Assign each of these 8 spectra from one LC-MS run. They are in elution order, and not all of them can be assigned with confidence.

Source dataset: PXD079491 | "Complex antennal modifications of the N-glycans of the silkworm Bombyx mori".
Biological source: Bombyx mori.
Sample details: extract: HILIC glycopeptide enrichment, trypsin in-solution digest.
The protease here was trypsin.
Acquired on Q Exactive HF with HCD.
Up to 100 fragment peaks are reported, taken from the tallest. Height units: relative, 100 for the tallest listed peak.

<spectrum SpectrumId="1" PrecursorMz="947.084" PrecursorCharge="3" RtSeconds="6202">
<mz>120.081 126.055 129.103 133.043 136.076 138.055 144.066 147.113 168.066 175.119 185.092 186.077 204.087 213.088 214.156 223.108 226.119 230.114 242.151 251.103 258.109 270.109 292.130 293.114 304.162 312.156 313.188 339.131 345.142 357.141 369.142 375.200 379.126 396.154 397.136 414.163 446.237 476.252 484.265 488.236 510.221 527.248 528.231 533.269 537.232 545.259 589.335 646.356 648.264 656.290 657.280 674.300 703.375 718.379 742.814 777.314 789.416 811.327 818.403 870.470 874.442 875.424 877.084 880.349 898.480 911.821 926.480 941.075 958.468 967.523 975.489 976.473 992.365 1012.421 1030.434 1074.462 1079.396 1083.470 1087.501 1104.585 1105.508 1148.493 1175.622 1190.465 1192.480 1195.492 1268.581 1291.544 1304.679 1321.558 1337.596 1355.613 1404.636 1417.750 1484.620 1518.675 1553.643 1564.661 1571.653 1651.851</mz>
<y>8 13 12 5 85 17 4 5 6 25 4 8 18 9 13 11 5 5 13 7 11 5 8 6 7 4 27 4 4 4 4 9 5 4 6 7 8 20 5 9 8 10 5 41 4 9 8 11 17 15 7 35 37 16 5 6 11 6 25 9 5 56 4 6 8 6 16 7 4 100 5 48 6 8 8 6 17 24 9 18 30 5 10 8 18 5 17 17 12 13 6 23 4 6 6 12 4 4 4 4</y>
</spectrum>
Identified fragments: 136.076 (imm. Y) | 175.119 (y1) | 185.092 (int PD-CO) | 213.088 (int PD) | 223.108 (int SY-CO) | 230.114 (a2) | 251.103 (int SY) | 258.109 (b2) | 270.109 (int PDG) | 292.130 (int YQ) | 293.114 (int YE) | 304.162 (y2) | 345.142 (b3) | 357.141 (int PDGS) | 375.200 (y3) | 414.163 (b4-H2O) | 446.237 (y4) | 527.248 (b5-H2O) | 528.231 (b5-NH3) | 533.269 (y5) | 545.259 (b5) | 646.356 (y6) | 648.264 (int PDGSYQ) | 656.290 (b6-H2O) | 657.280 (b6-NH3) | 674.300 (b6) | 703.375 (y7) | 818.403 (y8) | 875.424 (y9) | 941.075 (p-H2O+++) | 958.468 (y10-H2O) | 976.473 (y10) | 1012.421 (b10-H2O) | 1030.434 (b10) | 1074.462 (y20-H2O++) | 1083.470 (y20++) | 1087.501 (y11-H2O) | 1105.508 (y11) | 1268.581 (y12) | 1321.558 (b12) | 1337.596 (y13-H2O) | 1355.613 (y13) | 1484.620 (b13) | 1518.675 (y14) | 1553.643 (b14-H2O) | 1571.653 (b14)
Top hit: QESSIEPDGSYQYSYETGN[+0.9840]GISAAER [0.99]
Cleavages seen: 19 of 25

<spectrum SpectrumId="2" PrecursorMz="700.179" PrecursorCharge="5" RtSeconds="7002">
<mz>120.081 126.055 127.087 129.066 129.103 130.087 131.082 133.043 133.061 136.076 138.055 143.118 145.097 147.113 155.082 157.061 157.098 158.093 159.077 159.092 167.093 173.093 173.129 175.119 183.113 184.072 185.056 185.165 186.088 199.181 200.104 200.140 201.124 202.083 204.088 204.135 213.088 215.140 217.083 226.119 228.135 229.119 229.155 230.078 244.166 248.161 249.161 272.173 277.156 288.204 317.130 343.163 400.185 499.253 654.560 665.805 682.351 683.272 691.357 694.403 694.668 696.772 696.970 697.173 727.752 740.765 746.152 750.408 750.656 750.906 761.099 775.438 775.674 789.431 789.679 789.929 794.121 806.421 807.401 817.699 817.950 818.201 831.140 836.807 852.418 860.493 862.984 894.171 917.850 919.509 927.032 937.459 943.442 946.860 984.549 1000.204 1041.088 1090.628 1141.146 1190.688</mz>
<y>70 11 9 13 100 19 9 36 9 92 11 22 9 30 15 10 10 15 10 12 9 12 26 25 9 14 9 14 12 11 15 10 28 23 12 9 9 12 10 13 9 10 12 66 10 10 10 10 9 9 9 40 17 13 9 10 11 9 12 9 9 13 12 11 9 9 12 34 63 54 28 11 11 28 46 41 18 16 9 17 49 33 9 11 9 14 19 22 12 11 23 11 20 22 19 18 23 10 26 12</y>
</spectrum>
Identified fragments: 129.103 (y1-H2O) | 130.087 (y1-NH3) | 133.043 (imm. C(cam)) | 147.113 (y1) | 202.083 (a2) | 230.078 (b2) | 248.161 (y2) | 317.130 (int GVC[+57.0215]) | 343.163 (b3) | 400.185 (b4) | 499.253 (b5) | 696.772 (p-NH3^5) | 696.970 (p-NH3^5 13C) | 697.173 (p-NH3^5 13C2) | 761.099 (y20+++) | 794.121 (y21+++) | 836.807 (y22+++) | 860.493 (y23+++) | 862.984 (y15++) | 894.171 (y24+++) | 917.850 (y25+++) | 927.032 (y16++) | 946.860 (y26+++) | 984.549 (y17++) | 1000.204 (y27+++) | 1041.088 (y18++) | 1090.628 (y19++) | 1141.146 (y20++) | 1190.688 (y21++)
Top hit: NDLGVC[+57.0215]SATAQVTVLDKPSRPEK[+57.0215]PLTVSDITK [0.25]; alternatively NDLGVC[+57.0215]SATAQVTVLDKPSRPE[+57.0215]KPLTVSDITK [0.20]; alternatively NDLGVC[+57.0215]SATAQVTVLDKPSRPEKPLTVSD[+57.0215]ITK [0.20]; alternatively none of these [0.35]

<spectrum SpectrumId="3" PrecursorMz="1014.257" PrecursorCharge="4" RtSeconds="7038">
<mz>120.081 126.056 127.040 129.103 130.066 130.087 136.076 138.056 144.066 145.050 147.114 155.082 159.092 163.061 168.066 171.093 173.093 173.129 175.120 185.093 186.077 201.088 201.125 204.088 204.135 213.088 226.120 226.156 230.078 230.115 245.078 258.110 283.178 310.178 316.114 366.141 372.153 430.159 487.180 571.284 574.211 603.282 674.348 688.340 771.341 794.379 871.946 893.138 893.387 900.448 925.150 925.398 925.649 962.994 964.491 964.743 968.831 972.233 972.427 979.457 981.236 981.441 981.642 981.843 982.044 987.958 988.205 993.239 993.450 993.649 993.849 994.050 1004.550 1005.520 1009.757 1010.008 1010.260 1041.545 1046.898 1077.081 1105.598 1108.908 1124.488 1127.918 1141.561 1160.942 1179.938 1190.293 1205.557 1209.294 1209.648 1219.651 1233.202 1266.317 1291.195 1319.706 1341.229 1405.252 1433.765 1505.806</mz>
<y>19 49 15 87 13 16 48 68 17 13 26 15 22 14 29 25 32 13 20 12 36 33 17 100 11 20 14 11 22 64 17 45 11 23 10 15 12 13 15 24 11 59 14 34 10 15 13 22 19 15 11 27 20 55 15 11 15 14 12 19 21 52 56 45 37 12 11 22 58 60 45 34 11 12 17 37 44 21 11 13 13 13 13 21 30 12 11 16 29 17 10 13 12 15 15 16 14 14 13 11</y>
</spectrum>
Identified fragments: 129.103 (y1-H2O) | 130.087 (y1-NH3) | 147.114 (y1) | 230.115 (a2) | 258.110 (b2) | 372.153 (b3) | 487.180 (b4) | 574.211 (b5) | 871.946 (y16++) | 964.491 (y18++) | 1009.757 (p-H2O++++) | 1010.008 (p-NH3++++) | 1010.260 (p-NH3++++ 13C) | 1077.081 (y20++) | 1108.908 (y31+++) | 1160.942 (y33+++) | 1266.317 (y36+++) | 1291.195 (y24++) | 1405.252 (y26++)
Top hit: [+57.0215]-AENDSGVDEATVEVTVLDKPGKPEGPLEVSDVHAEHVK [0.30]; alternatively none of these [0.70]

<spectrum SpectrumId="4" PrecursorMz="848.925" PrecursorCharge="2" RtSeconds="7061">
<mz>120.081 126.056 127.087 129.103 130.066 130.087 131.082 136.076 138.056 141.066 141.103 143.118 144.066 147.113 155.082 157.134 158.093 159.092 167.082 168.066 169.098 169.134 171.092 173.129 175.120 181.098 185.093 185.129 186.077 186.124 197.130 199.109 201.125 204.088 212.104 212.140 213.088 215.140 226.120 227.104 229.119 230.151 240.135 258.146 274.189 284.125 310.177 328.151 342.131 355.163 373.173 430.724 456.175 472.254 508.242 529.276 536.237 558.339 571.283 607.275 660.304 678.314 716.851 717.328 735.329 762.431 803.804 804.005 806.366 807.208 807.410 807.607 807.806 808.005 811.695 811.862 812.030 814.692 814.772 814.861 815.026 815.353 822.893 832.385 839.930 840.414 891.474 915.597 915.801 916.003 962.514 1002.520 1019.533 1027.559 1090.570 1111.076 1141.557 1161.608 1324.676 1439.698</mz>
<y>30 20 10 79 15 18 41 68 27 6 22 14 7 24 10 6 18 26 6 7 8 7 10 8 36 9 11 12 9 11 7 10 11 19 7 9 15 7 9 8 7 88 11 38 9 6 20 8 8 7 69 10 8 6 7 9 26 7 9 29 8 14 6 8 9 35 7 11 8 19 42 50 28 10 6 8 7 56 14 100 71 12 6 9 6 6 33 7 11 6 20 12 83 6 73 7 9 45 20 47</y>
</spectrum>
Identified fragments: 120.081 (imm. F) | 131.082 (a1) | 136.076 (imm. Y) | 158.093 (y1-NH3) | 175.120 (y1) | 230.151 (a2) | 240.135 (b2-H2O) | 258.146 (b2) | 274.189 (y2) | 355.163 (b3-H2O) | 373.173 (b3) | 508.242 (a4) | 536.237 (b4) | 558.339 (y5) | 607.275 (b5) | 660.304 (b6-H2O) | 678.314 (b6) | 717.328 (b7-H2O) | 735.329 (b7) | 762.431 (y7) | 806.366 (b8) | 840.414 (p-NH3++) | 891.474 (y8) | 962.514 (y9) | 1019.533 (y10) | 1090.570 (y11) | 1161.608 (y12) | 1324.676 (y13) | 1439.698 (y14)
Top hit: [+57.0215]-TVDYAAGAEGFNAVVR [0.60]; alternatively none of these [0.40]

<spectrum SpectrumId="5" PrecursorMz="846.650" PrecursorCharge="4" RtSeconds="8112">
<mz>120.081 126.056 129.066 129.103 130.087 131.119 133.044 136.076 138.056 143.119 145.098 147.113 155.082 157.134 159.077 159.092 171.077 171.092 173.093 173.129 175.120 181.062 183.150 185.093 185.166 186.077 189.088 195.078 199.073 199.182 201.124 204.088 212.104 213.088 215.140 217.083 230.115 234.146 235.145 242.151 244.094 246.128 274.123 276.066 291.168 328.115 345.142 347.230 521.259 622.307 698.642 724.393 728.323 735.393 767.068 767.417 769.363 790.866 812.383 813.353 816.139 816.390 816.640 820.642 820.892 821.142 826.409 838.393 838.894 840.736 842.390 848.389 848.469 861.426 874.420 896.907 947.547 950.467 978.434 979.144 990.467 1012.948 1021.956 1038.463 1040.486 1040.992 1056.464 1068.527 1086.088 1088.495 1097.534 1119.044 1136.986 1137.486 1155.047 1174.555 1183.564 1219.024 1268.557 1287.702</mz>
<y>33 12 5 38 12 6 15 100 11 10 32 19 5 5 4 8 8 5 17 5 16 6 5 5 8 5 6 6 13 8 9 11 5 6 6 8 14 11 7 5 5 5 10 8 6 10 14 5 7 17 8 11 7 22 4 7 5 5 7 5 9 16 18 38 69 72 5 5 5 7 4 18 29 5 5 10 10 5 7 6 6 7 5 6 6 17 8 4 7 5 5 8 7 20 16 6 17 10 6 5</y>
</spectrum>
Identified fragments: 120.081 (imm. F) | 129.103 (y1-H2O) | 130.087 (y1-NH3) | 133.044 (imm. C(cam)) | 136.076 (imm. Y) | 147.113 (y1) | 291.168 (y3) | 328.115 (int DPD) | 521.259 (y5) | 622.307 (y6) | 735.393 (y7) | 838.894 (b17++) | 848.469 (y8) | 947.547 (y9) | 1038.463 (b11-H2O) | 1136.986 (b22++) | 1137.486 (b22++ 13C) | 1155.047 (y21-H2O++)
Top hit: FPTSLGGHGSDAVHTDPDYSC[+57.0215]AYVIITTESGK selected as M+1 [0.90]
Cleavages seen: 9 of 31

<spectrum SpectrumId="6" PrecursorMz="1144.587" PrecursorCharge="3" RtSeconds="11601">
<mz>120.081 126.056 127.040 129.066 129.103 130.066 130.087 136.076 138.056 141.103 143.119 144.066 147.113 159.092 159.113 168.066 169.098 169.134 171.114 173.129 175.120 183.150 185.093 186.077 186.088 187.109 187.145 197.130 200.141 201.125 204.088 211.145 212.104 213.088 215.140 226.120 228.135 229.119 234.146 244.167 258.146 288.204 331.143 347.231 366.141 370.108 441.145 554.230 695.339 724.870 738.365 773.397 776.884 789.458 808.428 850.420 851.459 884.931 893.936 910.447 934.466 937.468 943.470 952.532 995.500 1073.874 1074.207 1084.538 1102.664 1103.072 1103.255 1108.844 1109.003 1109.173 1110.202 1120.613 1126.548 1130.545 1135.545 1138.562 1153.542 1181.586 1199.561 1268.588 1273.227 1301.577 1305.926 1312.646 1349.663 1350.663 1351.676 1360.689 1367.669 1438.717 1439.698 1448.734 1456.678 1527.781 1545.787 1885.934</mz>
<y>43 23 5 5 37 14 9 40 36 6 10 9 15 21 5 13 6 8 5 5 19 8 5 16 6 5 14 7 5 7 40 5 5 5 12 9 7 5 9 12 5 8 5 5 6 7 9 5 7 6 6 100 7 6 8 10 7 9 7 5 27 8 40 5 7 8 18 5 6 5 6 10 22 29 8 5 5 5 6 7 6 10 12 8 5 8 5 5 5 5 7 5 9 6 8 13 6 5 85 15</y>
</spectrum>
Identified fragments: 120.081 (imm. F) | 129.103 (y1-H2O) | 130.087 (y1-NH3) | 143.119 (int VA-CO) | 147.113 (y1) | 159.092 (imm. W) | 159.113 (int SV-CO) | 169.098 (int SV-H2O) | 169.134 (int VP-CO) | 171.114 (int VA) | 173.129 (int SL-CO) | 185.093 (int PS) | 186.088 (int AN) | 187.109 (int SV) | 197.130 (int VP) | 200.141 (int NI-CO) | 201.125 (int SL) | 211.145 (b2-NH3) | 228.135 (int NI) | 229.119 (int DL) | 234.146 (y2) | 258.146 (int SVA) | 347.231 (y3) | 724.870 (y13++) | 738.365 (y6) | 773.397 (y14++) | 776.884 (b13++) | 850.420 (b14++) | 851.459 (y7) | 884.931 (b15-H2O++) | 893.936 (b15++) | 934.466 (b16-H2O++) | 943.470 (b16++) | 995.500 (b8) | 1138.562 (p-NH3+++) | 1181.586 (b9) | 1349.663 (b11-H2O) | 1350.663 (b11-NH3) | 1351.676 (y12) | 1367.669 (b11) | 1438.717 (b12) | 1448.734 (y13) | 1527.781 (y14-H2O) | 1545.787 (y14) | 1885.934 (b16)
Top hit: VKWDHSLEWSVANFSVPPSGENIIEFDLSK selected as M+1 [0.99]
Cleavages seen: 15 of 29

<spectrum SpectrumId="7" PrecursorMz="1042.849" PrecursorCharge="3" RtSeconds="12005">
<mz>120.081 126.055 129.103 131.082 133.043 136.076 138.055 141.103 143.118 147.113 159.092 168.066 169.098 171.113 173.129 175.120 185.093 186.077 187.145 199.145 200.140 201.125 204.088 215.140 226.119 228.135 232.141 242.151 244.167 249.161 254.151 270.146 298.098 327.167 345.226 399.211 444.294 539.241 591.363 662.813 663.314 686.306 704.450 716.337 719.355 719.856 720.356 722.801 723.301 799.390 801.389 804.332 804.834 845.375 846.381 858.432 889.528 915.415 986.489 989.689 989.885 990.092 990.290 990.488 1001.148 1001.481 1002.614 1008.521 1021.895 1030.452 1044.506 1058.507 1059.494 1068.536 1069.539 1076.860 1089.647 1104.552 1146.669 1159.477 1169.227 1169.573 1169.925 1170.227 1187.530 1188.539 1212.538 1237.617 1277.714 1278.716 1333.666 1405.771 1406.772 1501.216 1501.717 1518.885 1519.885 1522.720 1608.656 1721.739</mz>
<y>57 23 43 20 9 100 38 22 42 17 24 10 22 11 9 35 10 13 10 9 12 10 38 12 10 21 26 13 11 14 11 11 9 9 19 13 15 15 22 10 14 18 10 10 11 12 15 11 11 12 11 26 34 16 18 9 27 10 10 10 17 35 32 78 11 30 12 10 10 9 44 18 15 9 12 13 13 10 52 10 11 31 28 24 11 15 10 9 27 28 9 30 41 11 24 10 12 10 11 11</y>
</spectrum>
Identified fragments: 120.081 (imm. F) | 133.043 (imm. C(cam)) | 136.076 (imm. Y) | 175.120 (y1) | 232.141 (y2) | 298.098 (b2) | 345.226 (y3) | 444.294 (y4) | 539.241 (b4) | 591.363 (y5) | 686.306 (b5) | 704.450 (y6) | 722.801 (b12++) | 723.301 (b12++ 13C) | 804.332 (b13++) | 804.834 (b13++ 13C) | 889.528 (y8) | 915.415 (b7) | 1002.614 (y9) | 1030.452 (b8) | 1089.647 (y10) | 1146.669 (y11) | 1159.477 (b9) | 1277.714 (y12) | 1278.716 (y12 13C) | 1405.771 (y13) | 1406.772 (y13 13C)
Top hit: HC[+57.0215]QLFTQDEGNNYIQMGSINALFVLGR selected as M+1 [0.30]; alternatively HC[+57.0215]QLFTQDEGN[+0.9840]NYIQMGSINALFVLGR [0.25]; alternatively HC[+57.0215]QLFTQDEGNN[+0.9840]YIQMGSINALFVLGR [0.25]; alternatively none of these [0.20]

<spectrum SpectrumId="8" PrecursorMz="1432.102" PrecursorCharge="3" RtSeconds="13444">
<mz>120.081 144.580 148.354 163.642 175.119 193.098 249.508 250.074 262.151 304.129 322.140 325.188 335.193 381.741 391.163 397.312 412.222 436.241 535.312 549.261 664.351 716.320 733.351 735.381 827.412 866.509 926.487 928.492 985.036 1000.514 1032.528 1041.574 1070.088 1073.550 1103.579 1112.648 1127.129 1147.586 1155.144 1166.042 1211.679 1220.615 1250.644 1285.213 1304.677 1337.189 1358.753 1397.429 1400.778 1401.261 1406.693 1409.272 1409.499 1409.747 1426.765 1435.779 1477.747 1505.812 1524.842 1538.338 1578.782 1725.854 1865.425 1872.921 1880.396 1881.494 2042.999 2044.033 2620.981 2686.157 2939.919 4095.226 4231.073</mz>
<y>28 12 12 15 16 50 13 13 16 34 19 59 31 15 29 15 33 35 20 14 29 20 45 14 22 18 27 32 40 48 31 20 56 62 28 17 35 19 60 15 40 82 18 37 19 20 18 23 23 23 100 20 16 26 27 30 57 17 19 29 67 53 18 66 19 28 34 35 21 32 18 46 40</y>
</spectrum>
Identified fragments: nothing assigned
Top hit: no peptide assigned